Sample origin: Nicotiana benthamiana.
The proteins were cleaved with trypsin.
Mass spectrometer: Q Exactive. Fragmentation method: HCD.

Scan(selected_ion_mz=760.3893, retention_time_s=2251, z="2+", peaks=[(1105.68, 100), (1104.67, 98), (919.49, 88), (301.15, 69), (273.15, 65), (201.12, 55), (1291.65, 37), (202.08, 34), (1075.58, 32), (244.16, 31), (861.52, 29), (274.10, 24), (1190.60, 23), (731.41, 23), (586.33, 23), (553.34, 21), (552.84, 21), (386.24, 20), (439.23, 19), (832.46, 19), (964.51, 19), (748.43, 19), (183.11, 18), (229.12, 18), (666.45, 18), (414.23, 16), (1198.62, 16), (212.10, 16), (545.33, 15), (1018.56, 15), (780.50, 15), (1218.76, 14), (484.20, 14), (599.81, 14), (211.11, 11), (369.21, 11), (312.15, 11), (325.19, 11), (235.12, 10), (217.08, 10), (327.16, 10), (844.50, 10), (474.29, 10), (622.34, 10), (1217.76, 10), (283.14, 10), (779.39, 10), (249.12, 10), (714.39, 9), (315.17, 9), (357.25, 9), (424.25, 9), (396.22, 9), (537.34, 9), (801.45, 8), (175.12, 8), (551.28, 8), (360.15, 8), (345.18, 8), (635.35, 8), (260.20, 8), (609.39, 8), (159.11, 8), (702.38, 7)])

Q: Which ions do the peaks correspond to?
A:
| m/z | ion |
|---|---|
| 260.20 | y2 +LK |
| 474.29 | y4 +DV |
| 545.33 | y5 +A |
| 731.41 | y6 +W |
| 832.46 | y7 +T |
| 919.49 | y8 +S |
| 1018.56 | y9 +V |
| 1075.58 | y10 +G |
| 1190.60 | y11 +D |
| 1291.65 | y12 +T |
| 229.12 | b2 +EV |
| 211.11 | b2-H2O |
| 312.15 | b3-H2O |
| 484.20 | b5-H2O |
| 201.12 | a2 |
| 274.10 | internal-TDG |
| 345.18 | internal-GVST |

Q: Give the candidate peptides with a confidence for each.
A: EVTDGVSTWADVLK
Posterior probability: 99%

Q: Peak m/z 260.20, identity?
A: For m/z 260.20, the assignment is y2: the last 2 residues (LK), charge 1+.

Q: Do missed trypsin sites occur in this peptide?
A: Zero missed sites.

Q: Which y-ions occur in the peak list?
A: y2, y4, y5, y6, y7, y8, y9, y10, y11 and y12.